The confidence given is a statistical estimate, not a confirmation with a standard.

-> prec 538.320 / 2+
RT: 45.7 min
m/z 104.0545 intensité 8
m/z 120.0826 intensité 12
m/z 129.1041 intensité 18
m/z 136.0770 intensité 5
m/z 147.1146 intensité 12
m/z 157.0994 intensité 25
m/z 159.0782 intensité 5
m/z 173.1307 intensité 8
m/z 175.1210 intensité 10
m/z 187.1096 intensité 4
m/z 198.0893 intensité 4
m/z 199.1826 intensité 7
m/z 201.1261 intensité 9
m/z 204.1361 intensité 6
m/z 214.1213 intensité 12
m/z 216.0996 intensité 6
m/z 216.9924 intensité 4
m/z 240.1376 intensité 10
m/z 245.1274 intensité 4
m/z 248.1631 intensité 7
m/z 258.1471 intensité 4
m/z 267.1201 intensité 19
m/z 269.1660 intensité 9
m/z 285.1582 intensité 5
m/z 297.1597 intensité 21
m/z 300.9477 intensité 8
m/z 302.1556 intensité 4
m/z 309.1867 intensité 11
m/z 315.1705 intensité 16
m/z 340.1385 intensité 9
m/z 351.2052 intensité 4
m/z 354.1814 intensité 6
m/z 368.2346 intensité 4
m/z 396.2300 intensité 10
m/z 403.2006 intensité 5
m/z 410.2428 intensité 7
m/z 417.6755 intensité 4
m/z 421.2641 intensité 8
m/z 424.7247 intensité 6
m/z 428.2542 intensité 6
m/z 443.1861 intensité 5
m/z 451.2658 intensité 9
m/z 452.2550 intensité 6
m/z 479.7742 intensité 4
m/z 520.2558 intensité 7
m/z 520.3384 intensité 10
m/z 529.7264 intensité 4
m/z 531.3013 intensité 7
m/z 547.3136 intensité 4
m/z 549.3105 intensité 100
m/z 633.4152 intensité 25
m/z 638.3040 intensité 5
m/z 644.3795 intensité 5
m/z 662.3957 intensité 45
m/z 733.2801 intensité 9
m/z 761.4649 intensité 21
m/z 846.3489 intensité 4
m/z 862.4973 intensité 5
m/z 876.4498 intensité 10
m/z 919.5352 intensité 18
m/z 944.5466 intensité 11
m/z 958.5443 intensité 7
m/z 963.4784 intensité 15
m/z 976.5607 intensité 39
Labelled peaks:
147.1146 y1 +K
248.1631 y2 +T
452.2550 y4 +GF
549.3105 y5 +P
662.3957 y6 +L
761.4649 y7 +V
919.5352 y9 +GT
976.5607 y10 +G
157.0994 b2 +VG
214.1213 b3 +G
315.1705 b4 +T
531.3013 y5-H2O
644.3795 y6-H2O
451.2658 y9-H2O²⁺
958.5443 y10-H2O
479.7742 y10-H2O²⁺
297.1597 b4-H2O
396.2300 b5-H2O
129.1041 a2
159.0782 int(GT)
173.1307 int(TV-CO)
198.0893 int(GGT-H2O)
201.1261 int(TV)
216.0996 int(GGT)
240.1376 int(GTV-H2O)
258.1471 int(GTV)
302.1556 int(PGF)
403.2006 int(PGFT)
120.0826 imm F
Interpretation: VGGTVLPGFTK
Chance of being right: 0.99
Elemental formula: C50H82N12O14
Theoretical neutral mass: 1074.6073 Da
Cleavages seen: 9 of 10
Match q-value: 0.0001
Protein match: DNA ligase (ligA, A0A7Z8D0D8)
Location: 68-78
Neutral mass: 1074.625 Da

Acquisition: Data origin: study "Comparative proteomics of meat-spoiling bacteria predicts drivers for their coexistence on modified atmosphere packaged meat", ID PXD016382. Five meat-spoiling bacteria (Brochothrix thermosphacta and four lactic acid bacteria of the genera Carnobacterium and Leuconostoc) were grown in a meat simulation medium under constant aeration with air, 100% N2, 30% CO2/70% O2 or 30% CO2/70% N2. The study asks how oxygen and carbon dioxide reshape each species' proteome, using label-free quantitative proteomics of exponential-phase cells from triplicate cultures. Sample details: material: bacterial cells; medium: meat simulation medium; time: exponential growth phase. The proteins had been digested by trypsin. Instrument: Q Exactive HF-X, HCD.